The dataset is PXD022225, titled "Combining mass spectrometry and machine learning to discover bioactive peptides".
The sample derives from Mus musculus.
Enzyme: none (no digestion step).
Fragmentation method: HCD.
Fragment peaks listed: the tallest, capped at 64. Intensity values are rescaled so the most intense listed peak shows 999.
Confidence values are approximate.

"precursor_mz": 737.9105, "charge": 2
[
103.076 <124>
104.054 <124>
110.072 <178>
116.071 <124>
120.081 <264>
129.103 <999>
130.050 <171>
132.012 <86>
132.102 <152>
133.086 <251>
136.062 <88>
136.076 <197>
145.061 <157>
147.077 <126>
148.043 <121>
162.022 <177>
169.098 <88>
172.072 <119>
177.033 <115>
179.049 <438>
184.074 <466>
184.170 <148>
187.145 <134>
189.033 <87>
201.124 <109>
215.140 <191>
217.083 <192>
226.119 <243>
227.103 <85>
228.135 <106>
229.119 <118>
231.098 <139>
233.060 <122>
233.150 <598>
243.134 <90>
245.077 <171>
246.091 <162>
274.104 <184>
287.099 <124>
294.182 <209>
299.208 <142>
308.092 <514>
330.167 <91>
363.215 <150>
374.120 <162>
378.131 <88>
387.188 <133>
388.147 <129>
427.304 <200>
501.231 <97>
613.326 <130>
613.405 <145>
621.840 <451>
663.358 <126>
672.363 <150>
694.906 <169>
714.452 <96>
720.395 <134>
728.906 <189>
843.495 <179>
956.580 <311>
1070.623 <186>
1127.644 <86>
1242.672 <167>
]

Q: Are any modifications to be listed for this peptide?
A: Nope.

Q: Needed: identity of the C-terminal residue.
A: L/I = leucine or isoleucine.

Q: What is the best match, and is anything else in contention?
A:
#1 KGIKSVTELNGDTI [almost certain]

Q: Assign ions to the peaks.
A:
- 132.102: y1
- 233.150: y2
- 299.208: b3
- 427.304: b4
- 613.405: b6
- 714.452: b7
- 843.495: b8
- 956.580: b9
- 1070.623: b10
- 1127.644: b11
- 1242.672: b12
- 621.840: b12^2+
- 672.363: b13^2+
- 215.140: y2-18
- 330.167: y3-18
- 387.188: y4-18
- 501.231: y5-18
- 169.098: b2-17
- 613.326: b12-17^2+
- 663.358: b13-18^2+
- 728.906: parent-18^2+
- 274.104: internal-GDT
- 287.099: internal-NGD
- 388.147: internal-NGDT